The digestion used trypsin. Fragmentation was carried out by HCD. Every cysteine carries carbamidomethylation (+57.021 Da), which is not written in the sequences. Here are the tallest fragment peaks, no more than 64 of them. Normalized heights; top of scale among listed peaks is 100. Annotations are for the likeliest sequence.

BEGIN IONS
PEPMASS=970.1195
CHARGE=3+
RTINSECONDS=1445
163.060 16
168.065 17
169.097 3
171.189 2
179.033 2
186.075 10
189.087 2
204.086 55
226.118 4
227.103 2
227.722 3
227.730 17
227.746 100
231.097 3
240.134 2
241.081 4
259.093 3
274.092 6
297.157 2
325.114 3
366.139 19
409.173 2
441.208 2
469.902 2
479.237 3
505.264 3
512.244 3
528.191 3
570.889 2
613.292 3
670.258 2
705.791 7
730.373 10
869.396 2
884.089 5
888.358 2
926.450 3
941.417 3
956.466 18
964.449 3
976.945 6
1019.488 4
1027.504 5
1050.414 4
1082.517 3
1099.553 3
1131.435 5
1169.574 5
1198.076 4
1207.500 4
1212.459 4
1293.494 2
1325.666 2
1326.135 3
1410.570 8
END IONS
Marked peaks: 231.097: a2, 241.081: b2-H2O, 259.093: b2, 409.173: b4-H2O, 505.264: y5, 730.373: y8, 884.089: y30^3+, 926.450: y20-H2O^2+, 941.417: b21^2+, 956.466: y10, 964.449: precursor-NH3^3+, 976.945: b22^2+, 1019.488: y22^2+, 1027.504: y11, 1169.574: y13, 1198.076: y27^2+
Matches:
* EEPASGGAATPAAADKDEAAAAPEPGAATADK - 90%
Elemental formula: C120H190N34O50
Calculated mass: 2907.3370 Da
Precursor error: -0.1 ppm
Matched intensity: 19%
Backbone bonds with an ion: 8 of 31
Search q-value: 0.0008
Neutral mass: 2907.337 Da
Order taken from the database: P3-S5, G6-T10, P11-A19, P23-E24, P25-A27, A28-K32